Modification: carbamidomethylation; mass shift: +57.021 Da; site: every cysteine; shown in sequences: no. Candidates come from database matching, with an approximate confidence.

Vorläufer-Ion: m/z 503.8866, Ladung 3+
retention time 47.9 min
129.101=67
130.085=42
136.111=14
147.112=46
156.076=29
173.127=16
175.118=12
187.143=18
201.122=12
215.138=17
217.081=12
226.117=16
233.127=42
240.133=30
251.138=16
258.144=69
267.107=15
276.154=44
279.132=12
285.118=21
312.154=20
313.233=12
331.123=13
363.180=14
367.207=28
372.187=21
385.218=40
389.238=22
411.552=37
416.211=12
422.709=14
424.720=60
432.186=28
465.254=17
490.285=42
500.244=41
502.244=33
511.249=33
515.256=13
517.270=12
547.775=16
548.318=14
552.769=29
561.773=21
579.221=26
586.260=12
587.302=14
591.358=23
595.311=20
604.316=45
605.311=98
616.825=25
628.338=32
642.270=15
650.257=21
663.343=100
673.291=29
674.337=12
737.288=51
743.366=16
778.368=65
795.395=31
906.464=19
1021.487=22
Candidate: ISNEESISAM(ox)FEH
Confidence: probable, 90%
Mods: oxidation on M10
Chemical formula: C63H96N16O25S
Matched intensity: 15%
Cleavages seen: 7 of 12
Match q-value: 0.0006
Observed mass: 1508.638 Da
Order taken from the database: I1-S2, N3-I7
Peaks accounted for:
156.076,y1
173.127,a2
201.122,b2
267.107,y2-18
285.118,y2
432.186,y3
579.221,y4
586.260,y5-64
642.270,b6-18
650.257,y5
673.291,y6-64
737.288,y6

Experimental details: Proteolytic enzyme: trypsin. Instrument: Orbitrap Fusion Lumos; fragmentation: HCD.